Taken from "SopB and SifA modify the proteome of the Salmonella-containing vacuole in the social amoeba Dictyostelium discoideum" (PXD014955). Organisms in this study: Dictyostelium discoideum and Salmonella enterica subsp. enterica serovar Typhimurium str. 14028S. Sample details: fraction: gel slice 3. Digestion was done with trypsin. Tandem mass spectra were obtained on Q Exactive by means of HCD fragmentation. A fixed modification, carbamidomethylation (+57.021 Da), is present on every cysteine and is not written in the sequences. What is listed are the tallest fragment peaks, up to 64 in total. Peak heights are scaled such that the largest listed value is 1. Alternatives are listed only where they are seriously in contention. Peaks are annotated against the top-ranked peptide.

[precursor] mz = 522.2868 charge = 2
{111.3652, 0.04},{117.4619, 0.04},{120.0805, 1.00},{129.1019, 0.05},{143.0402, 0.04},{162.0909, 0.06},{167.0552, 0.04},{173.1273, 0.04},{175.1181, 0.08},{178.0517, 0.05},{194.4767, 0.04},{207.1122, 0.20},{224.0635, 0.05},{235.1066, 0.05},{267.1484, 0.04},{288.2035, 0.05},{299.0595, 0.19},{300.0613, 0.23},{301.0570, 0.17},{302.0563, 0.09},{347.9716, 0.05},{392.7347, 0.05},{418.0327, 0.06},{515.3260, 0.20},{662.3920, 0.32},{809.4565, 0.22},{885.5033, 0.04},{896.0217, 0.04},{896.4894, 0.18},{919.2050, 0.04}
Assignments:
- 120.0805: Imm-F
- 175.1181: y1
- 207.1122: a2
- 235.1066: b2
- 288.2035: y2
- 515.3260: y4
- 662.3920: y5
- 809.4565: y6
- 896.4894: y7
Shortlist:
1) FSFFNLIR (99%)
Formula: C52H74N12O11
Cleavages seen: 6 of 7
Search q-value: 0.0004
Protein match: Protein YIPF1 homolog (yipf1, Q54TS4)
Order taken from the database: N5-L6